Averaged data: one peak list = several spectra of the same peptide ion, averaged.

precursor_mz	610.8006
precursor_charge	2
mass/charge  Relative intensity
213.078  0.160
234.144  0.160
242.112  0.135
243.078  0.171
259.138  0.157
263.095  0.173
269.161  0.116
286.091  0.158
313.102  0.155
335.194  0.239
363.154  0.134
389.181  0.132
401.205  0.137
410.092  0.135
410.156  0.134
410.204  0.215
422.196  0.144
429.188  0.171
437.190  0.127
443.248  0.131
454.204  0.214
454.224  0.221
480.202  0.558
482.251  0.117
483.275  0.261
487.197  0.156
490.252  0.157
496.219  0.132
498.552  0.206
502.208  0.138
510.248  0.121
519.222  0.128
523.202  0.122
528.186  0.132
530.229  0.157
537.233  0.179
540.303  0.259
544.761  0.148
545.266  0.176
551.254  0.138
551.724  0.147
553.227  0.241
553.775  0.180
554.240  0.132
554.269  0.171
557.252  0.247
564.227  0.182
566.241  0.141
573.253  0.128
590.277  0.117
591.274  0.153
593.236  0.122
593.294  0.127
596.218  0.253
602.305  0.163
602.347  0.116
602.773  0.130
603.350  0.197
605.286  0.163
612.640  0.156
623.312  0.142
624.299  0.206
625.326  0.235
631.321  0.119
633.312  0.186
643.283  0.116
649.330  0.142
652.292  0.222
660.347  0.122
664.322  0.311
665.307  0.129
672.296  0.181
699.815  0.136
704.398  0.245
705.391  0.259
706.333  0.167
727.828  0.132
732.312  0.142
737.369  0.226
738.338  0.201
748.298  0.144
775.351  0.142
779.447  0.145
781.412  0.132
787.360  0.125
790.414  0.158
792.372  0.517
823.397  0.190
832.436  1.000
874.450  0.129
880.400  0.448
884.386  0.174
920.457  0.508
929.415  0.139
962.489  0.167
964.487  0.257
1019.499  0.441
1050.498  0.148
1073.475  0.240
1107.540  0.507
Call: NSGGLQAIMN(+0.98)SK, confident, 99%
Elemental formula: C49H85N15O19S
Calculated monoisotopic mass: 1219.5867 Da
Fragment annotation:
y4 480.202
y7 792.372
y10 1019.499
y6 664.322
b6 557.252
y11++ 553.775
y11-NH3++ 545.266
b5 429.188
y11++ isotope 554.269
y9 962.489
parent-NH3++ 602.305
y2 234.144
y11-H2O++ 544.761
y7-NH3 775.351
a5 401.205
y5 593.294
y10++ 510.248

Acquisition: The sample derives from Zea mays. These are CID spectra.